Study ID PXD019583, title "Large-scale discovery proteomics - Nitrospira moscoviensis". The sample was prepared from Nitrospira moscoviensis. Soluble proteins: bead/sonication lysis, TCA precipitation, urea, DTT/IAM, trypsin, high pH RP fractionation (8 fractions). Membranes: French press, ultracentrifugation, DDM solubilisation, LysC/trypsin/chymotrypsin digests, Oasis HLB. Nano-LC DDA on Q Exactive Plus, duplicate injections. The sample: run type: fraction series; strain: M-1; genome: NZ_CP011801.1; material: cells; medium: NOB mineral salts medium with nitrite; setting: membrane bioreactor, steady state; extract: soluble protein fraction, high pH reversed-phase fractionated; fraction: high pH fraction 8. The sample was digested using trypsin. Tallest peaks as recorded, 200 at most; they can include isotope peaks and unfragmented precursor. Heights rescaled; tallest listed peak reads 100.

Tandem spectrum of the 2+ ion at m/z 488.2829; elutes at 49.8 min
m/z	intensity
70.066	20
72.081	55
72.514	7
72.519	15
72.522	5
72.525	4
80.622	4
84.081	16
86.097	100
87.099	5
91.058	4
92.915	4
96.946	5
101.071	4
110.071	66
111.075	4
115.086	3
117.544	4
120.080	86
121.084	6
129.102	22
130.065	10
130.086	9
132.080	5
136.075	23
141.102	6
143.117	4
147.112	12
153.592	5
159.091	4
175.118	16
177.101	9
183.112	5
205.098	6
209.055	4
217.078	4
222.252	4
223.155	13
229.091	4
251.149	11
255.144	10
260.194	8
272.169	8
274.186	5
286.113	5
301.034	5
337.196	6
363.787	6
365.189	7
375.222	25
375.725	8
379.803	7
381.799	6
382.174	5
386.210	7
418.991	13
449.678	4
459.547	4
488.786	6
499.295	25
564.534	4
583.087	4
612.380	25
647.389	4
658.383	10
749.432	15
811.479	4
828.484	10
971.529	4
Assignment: FGINNGILK (98%)
Mods: none; Monoisotopic mass: 974.5549 Da; Bonds covered: 5 of 8; Protein match: Putative SAM-dependent methyltransferase (NITMOv2_3500, A0A0K2GH06); Organism: Nitrospira moscoviensis
Identified fragments:
- 147.112: y1+
- 260.194: y2+
- 658.383: y6+
- 828.484: y8+
- 205.098: b2+
- 129.102: y1-H2O+
- 130.086: y1-NH3+
- 177.101: a2+
- 286.113: NNG internal
- 84.081: immonium K-NH3
- 86.097: immonium L/I
- 120.080: immonium F
- 87.099: immonium L/I iso1
- 121.084: immonium F iso1